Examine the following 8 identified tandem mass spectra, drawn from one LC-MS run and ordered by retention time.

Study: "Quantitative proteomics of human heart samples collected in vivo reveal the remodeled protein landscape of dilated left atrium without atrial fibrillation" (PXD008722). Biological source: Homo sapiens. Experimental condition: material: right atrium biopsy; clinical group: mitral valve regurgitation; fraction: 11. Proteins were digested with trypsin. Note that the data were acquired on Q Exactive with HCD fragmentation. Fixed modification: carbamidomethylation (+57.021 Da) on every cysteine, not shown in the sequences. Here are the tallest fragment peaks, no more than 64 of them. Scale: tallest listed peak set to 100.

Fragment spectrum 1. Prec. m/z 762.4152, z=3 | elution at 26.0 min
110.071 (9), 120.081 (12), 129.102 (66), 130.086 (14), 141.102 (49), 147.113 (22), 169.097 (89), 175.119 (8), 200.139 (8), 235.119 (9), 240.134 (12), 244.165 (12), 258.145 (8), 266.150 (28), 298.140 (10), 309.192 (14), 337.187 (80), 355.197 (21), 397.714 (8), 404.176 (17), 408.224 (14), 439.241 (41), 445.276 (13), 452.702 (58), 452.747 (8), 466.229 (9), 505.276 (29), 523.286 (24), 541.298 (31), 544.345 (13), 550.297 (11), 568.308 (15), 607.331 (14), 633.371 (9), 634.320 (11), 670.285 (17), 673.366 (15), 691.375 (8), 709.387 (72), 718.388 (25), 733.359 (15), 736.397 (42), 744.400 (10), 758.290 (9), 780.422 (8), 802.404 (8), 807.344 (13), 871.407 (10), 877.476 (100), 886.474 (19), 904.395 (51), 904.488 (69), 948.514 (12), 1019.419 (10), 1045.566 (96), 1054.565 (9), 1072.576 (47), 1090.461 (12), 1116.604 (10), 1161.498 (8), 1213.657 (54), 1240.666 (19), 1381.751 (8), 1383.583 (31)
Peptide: EAAKPAPAPAPAPAPAPAPAPEAPK
Probability correct: 99%
Other contenders: nothing close
Modified residues: none; Calculated mass: 2284.2216 Da; From protein: Myosin light chain 4 (MYL4, P12829); Taxon: Homo sapiens; Observed mass: 2284.224 Da
Annotated peaks: 129.102 is y1-H2O | 130.086 is y1-NH3 | 141.102 is int(PA-CO) | 147.113 is y1 | 169.097 is int(PA) | 200.139 is int(AK) | 240.134 is b5-H2O 2+ | 244.165 is y2 | 266.150 is int(PAP) | 298.140 is int(APE) | 337.187 is int(PAPA) | 355.197 is y7 2+ | 408.224 is b9-H2O 2+ | 439.241 is y9 2+ | 452.747 is b10 2+ | 466.229 is int(PAPEA) | 505.276 is int(PAPAPA) | 523.286 is y11 2+ | 541.298 is y5 | 550.297 is b6-H2O | 568.308 is b6 | 607.331 is y13 2+ | 691.375 is y15 2+ | 709.387 is y7 | 718.388 is b8-H2O | 736.397 is b8 | 744.400 is b17-H2O 2+ | 780.422 is y8 | 877.476 is y9 | 886.474 is b10-H2O | 904.488 is b10 | 948.514 is y10 | 1045.566 is y11 | 1054.565 is b12-H2O | 1072.576 is b12 | 1116.604 is y12 | 1213.657 is y13 | 1240.666 is b14 | 1381.751 is y15

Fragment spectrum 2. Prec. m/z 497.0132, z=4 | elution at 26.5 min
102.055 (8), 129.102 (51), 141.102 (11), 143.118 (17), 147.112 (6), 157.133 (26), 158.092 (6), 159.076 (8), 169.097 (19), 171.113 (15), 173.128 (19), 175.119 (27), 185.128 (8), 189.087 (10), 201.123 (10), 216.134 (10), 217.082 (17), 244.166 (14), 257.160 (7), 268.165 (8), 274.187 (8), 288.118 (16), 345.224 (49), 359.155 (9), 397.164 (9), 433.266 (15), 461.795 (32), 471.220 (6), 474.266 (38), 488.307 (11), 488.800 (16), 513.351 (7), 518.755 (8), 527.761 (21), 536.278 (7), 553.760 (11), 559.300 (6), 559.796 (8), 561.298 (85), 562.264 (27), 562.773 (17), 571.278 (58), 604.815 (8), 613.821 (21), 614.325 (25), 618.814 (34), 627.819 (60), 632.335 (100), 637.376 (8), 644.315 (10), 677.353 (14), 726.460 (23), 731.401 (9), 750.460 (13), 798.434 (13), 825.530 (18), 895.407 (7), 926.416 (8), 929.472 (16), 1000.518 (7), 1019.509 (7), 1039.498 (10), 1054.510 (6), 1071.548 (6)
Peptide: SKSKDHEELSLVASEAVR
Probability correct: 98%
Other contenders: nothing close
Modified residues: none; Calculated mass: 1984.0225 Da; From protein: Carboxypeptidase B2 (CPB2, Q96IY4); Taxon: Homo sapiens; Observed mass: 1984.024 Da
Annotated peaks: 102.055 is imm(E) | 143.118 is int(VA-CO) | 158.092 is y1-NH3 | 159.076 is int(AS) | 171.113 is int(VA) | 173.128 is int(LS-CO) | 175.119 is y1 | 189.087 is int(SE-CO) | 201.123 is int(LS) | 216.134 is b2 | 217.082 is int(SE) | 257.160 is y2-NH3 | 274.187 is y2 | 288.118 is int(ASE) | 345.224 is y3 | 359.155 is int(ASEA) | 471.220 is b8 2+ | 474.266 is y4 | 518.755 is b9-H2O 2+ | 527.761 is b9 2+ | 561.298 is y5 | 571.278 is b10 2+ | 614.325 is y6-H2O | 618.814 is b11-H2O 2+ | 627.819 is b11 2+ | 632.335 is y6 | 677.353 is b12 2+ | 731.401 is y7 | 1054.510 is b9

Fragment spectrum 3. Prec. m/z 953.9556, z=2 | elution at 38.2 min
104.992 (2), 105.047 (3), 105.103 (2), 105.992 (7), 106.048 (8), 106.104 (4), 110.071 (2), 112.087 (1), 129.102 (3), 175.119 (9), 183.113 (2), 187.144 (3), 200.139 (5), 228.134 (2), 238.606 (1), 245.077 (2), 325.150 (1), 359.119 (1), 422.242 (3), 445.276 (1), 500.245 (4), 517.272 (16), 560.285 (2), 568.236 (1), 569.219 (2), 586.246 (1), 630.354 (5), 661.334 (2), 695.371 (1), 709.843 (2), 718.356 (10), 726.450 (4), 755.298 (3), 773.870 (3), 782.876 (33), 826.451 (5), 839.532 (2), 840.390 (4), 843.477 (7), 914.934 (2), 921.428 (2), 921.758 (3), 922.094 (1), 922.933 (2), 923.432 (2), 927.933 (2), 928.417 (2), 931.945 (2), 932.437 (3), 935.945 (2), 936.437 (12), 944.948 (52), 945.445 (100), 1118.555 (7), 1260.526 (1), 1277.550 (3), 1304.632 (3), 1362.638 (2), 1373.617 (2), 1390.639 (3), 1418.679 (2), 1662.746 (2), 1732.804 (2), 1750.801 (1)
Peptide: QVDENWYEGRIPGTSR
Probability correct: 99%
Other contenders: nothing close
Modified residues: none; Calculated mass: 1905.8969 Da; From protein: Sorbin and SH3 domain-containing protein 1 (SORBS1, Q9BX66); Taxon: Homo sapiens; Observed mass: 1905.897 Da
Annotated peaks: 112.087 is imm(R-NH3) | 175.119 is y1 | 200.139 is a2 | 228.134 is b2 | 245.077 is int(DE) | 325.150 is b3-H2O | 359.119 is int(DEN) | 422.242 is y8 2+ | 500.245 is y5-NH3 | 517.272 is y5 | 568.236 is b5-H2O | 569.219 is b5-NH3 | 586.246 is b5 | 630.354 is y6 | 661.334 is y11 2+ | 709.843 is y12-NH3 2+ | 718.356 is y12 2+ | 755.298 is b6-NH3 | 773.870 is y13-H2O 2+ | 782.876 is y13 2+ | 826.451 is y8-NH3 | 840.390 is y14 2+ | 843.477 is y8 | 944.948 is parent-H2O 2+ | 945.445 is parent-NH3 2+ | 1118.555 is y10-NH3 | 1260.526 is b10-NH3 | 1277.550 is b10 | 1304.632 is y11-NH3 | 1362.638 is a11 | 1373.617 is b11-NH3 | 1390.639 is b11 | 1418.679 is y12-NH3 | 1662.746 is y14-NH3 | 1732.804 is b15

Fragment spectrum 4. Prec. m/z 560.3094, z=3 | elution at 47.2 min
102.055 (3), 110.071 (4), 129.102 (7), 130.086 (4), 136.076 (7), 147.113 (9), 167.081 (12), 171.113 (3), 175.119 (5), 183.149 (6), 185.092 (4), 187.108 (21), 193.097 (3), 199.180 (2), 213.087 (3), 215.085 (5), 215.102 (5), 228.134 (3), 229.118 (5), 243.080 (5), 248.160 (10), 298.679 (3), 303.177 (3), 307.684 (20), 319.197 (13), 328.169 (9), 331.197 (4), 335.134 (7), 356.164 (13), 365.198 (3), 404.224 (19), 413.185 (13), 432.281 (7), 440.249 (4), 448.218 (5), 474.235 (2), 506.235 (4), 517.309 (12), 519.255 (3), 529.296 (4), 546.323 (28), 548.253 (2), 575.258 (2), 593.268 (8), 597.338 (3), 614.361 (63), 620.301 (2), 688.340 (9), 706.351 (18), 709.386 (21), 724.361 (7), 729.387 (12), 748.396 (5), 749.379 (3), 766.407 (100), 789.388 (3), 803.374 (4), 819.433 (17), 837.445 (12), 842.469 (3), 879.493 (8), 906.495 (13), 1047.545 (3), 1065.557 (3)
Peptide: ETGVHSLLIDPLTQR
Probability correct: 99%
Other contenders: nothing close
Modified residues: none; Calculated mass: 1677.9050 Da; From protein: Myopalladin (MYPN, Q86TC9); Taxon: Homo sapiens; Observed mass: 1677.906 Da
Annotated peaks: 102.055 is a1 | 110.071 is imm(H) | 175.119 is y1 | 213.087 is b2-H2O | 298.679 is y5-H2O 2+ | 303.177 is y2 | 307.684 is y5 2+ | 365.198 is y6 2+ | 404.224 is y3 | 440.249 is int(PLTQ) | 506.235 is b5-H2O | 517.309 is y4 | 593.268 is b6-H2O | 597.338 is y5-NH3 | 614.361 is y5 | 706.351 is b7-H2O | 724.361 is b7 | 729.387 is y6 | 819.433 is b8-H2O | 837.445 is b8 | 842.469 is y7 | 1047.545 is b10-H2O | 1065.557 is b10

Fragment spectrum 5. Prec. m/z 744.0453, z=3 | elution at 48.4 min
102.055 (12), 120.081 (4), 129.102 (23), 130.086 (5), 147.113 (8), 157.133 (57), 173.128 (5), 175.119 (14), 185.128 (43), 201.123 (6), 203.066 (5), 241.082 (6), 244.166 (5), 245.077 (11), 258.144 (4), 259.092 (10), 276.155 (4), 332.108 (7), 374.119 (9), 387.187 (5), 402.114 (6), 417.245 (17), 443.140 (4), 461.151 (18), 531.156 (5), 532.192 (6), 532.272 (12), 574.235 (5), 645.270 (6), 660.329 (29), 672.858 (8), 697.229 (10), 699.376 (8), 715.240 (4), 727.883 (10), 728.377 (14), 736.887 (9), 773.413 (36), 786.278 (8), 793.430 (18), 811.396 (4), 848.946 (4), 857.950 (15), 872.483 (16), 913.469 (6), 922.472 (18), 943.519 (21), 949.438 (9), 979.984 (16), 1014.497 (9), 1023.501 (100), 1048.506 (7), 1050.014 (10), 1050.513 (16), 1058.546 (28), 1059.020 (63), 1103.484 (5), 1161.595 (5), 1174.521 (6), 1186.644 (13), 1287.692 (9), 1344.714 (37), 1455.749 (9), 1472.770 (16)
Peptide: IASDEEIQGTKDAVIQDLER
Probability correct: 99%
Other contenders: nothing close
Modified residues: none; Calculated mass: 2229.1125 Da; From protein: Palladin (PALLD, Q8WX93); Taxon: Homo sapiens; Observed mass: 2229.114 Da
Annotated peaks: 102.055 is imm(E) | 157.133 is a2 | 175.119 is y1 | 185.128 is b2 | 203.066 is int(SD) | 241.082 is int(EE-H2O) | 244.166 is a3 | 245.077 is int(DE) | 259.092 is int(EE) | 332.108 is int(SDE) | 374.119 is int(DEE) | 387.187 is b4 | 417.245 is y3 | 461.151 is int(SDEE) | 532.272 is y4 | 645.270 is b6 | 660.329 is y5 | 672.858 is y12 2+ | 727.883 is y13-H2O 2+ | 728.377 is y13-NH3 2+ | 736.887 is y13 2+ | 773.413 is y6 | 793.430 is y14 2+ | 848.946 is y15-H2O 2+ | 857.950 is y15 2+ | 872.483 is y7 | 913.469 is y16-H2O 2+ | 922.472 is y16 2+ | 943.519 is y8 | 979.984 is y17 2+ | 1014.497 is y18-H2O 2+ | 1023.501 is y18 2+ | 1050.014 is y19-H2O 2+ | 1050.513 is y19-NH3 2+ | 1058.546 is y9 | 1059.020 is y19 2+ | 1186.644 is y10 | 1287.692 is y11 | 1344.714 is y12 | 1455.749 is y13-NH3 | 1472.770 is y13

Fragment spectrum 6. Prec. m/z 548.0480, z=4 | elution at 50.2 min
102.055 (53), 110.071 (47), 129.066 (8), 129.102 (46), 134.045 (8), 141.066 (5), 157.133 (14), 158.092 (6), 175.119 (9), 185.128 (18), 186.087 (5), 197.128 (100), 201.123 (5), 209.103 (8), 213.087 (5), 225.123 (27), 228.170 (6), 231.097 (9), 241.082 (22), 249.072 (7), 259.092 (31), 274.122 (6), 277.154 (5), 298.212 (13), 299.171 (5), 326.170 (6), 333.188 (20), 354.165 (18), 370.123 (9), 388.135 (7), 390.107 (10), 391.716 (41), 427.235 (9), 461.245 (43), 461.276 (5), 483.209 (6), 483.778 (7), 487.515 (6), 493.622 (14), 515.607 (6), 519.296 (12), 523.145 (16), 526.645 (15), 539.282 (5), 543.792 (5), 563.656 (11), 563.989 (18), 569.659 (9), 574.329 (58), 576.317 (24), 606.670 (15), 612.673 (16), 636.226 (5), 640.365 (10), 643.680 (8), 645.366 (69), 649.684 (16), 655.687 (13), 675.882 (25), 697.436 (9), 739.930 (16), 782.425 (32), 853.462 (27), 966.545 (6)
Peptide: (-17.03)-QLEEEVKAKNALAHALQSAR
Probability correct: 99%
Other contenders: nothing close
Modified residues: cyclisation to pyroglutamate on the N-terminus; Calculated mass: 2188.1600 Da; From protein: Myosin-7 (MYH7, P12883); Taxon: Homo sapiens; Observed mass: 2188.163 Da
Annotated peaks: 102.055 is imm(E) | 110.071 is imm(H) | 158.092 is y1-NH3 | 175.119 is y1 | 186.087 is int(NA) | 197.128 is a2 | 209.103 is int(AH) | 225.123 is b2 | 228.170 is int(VK) | 231.097 is int(EE-CO) | 241.082 is int(EE-H2O) | 259.092 is int(EE) | 299.171 is int(NAL) | 326.170 is a3 | 333.188 is y3 | 354.165 is b3 | 370.123 is int(EEE-H2O) | 388.135 is int(EEE) | 391.716 is y7 2+ | 427.235 is y8 2+ | 461.245 is y4 | 483.209 is b4 | 483.778 is y9 2+ | 493.622 is y14 3+ | 515.607 is b14 3+ | 519.296 is y10 2+ | 526.645 is y15 3+ | 539.282 is b15 3+ | 543.792 is parent-NH3 4+ | 569.659 is y16 3+ | 574.329 is y5 | 576.317 is y11 2+ | 612.673 is y17 3+ | 640.365 is y12 2+ | 645.366 is y6 | 655.687 is y18 3+ | 675.882 is y13 2+ | 739.930 is y14 2+ | 782.425 is y7 | 853.462 is y8 | 966.545 is y9
Apparently also in the isolation window: ALLYLCGGDD (2+), giving 134.045 is y1 | 185.128 is b2 | 249.072 is y2 | 298.212 is b3 | 461.276 is b4 | 523.145 is y5 | 636.226 is y6

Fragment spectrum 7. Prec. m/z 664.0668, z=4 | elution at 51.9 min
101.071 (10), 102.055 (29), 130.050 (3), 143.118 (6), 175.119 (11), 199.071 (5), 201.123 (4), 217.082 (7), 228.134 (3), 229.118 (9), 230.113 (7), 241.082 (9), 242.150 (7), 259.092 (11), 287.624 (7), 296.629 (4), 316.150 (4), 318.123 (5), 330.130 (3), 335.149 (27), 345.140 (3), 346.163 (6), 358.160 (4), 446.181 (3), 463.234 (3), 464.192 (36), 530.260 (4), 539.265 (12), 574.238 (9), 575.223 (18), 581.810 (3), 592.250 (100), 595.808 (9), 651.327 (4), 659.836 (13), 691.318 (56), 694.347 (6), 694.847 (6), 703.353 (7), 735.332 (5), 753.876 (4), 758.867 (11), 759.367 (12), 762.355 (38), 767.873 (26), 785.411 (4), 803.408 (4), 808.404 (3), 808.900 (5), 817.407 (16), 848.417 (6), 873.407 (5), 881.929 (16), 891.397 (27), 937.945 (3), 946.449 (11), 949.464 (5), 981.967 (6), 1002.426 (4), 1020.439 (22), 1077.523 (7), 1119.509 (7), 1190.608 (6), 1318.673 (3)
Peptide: KKM(+15.99)ESDLTQLQSEVEEAVQECR
Probability correct: 99%
Other contenders: nothing close
Modified residues: oxidation on M3; Calculated mass: 2652.2371 Da; From protein: Myosin-6 (MYH6, P13533); Taxon: Homo sapiens; Observed mass: 2652.238 Da
Annotated peaks: 101.071 is imm(Q) | 102.055 is imm(E) | 175.119 is y1 | 199.071 is int(ES-H2O) | 201.123 is int(DL-CO) | 217.082 is int(ES) | 228.134 is int(VQ) | 229.118 is int(DL) | 230.113 is int(TQ) | 241.082 is int(EE-H2O) | 242.150 is int(QL) | 259.092 is int(EE) | 287.624 is y4-H2O 2+ | 296.629 is y4 2+ | 316.150 is int(SDL) | 318.123 is y2-NH3 | 330.130 is int(EEA) | 335.149 is y2 | 345.140 is int(QSE) | 346.163 is y5 2+ | 358.160 is int(EVE) | 446.181 is y3-H2O | 464.192 is y3 | 530.260 is b9-H2O 2+ | 539.265 is b9 2+ | 574.238 is y4-H2O | 575.223 is y4-NH3 | 592.250 is y4 | 595.808 is b10 2+ | 651.327 is b11-NH3 2+ | 659.836 is b11 2+ | 691.318 is y5 | 694.347 is b12-H2O 2+ | 694.847 is b12-H2O 2+ M+1 | 703.353 is b12 2+ | 735.332 is b6 | 758.867 is b13-H2O 2+ | 759.367 is b13-NH3 2+ | 762.355 is y6 | 767.873 is b13 2+ | 808.404 is b14-H2O 2+ | 808.900 is b14-NH3 2+ | 817.407 is b14 2+ | 848.417 is b7 | 881.929 is b15 2+ | 891.397 is y7 | 937.945 is b16-NH3 2+ | 946.449 is b16 2+ | 949.464 is b8 | 981.967 is b17 2+ | 1002.426 is y8-H2O | 1020.439 is y8 | 1077.523 is b9 | 1119.509 is y9 | 1190.608 is b10 | 1318.673 is b11

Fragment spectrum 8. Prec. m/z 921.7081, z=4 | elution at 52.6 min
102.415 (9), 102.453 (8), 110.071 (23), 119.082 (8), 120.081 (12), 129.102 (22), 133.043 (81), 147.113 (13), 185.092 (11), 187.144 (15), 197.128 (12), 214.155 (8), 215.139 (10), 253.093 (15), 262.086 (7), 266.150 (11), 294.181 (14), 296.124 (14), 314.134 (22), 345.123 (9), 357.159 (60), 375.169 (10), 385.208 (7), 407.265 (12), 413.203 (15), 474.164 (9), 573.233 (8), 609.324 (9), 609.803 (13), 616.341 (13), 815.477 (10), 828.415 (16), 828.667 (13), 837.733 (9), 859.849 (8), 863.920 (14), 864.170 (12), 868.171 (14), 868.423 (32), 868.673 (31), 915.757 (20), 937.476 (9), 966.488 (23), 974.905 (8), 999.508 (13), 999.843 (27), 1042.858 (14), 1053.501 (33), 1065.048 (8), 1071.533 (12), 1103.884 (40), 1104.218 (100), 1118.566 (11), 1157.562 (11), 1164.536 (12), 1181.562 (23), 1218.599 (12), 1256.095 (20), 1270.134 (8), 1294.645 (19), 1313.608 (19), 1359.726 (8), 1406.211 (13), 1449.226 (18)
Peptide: LTCPSEVSGTILQEREFEANKLQGMQQSDLFK
Probability correct: 90%
Other contenders: nothing close
Modified residues: only the fixed ones; Calculated mass: 3682.7971 Da; From protein: Muscular LMNA-interacting protein (MLIP, Q5VWP3); Taxon: Homo sapiens; Observed mass: 3682.803 Da
Annotated peaks: 120.081 is imm(F) | 129.102 is y1-H2O | 133.043 is imm(C(cam)) | 147.113 is y1 | 187.144 is a2 | 197.128 is b2-H2O | 215.139 is b2 | 294.181 is y2 | 296.124 is int(PSE-H2O) | 314.134 is int(PSE) | 345.123 is int(CPS) | 357.159 is b3-H2O | 375.169 is b3 | 407.265 is y3 | 413.203 is int(PSEV) | 474.164 is int(CPSE) | 609.324 is y5 | 868.171 is y30 4+ | 868.423 is y30 4+ M+1 | 868.673 is y30 4+ M+2 | 937.476 is y24 3+ | 966.488 is y25 3+ | 999.508 is y26 3+ | 999.843 is y26 3+ M+1 | 1053.501 is y9 | 1071.533 is y28 3+ | 1103.884 is y29 3+ | 1104.218 is y29 3+ M+1 | 1164.536 is y10-NH3 | 1181.562 is y10 | 1270.134 is y21 2+ | 1294.645 is y11 | 1449.226 is y25 2+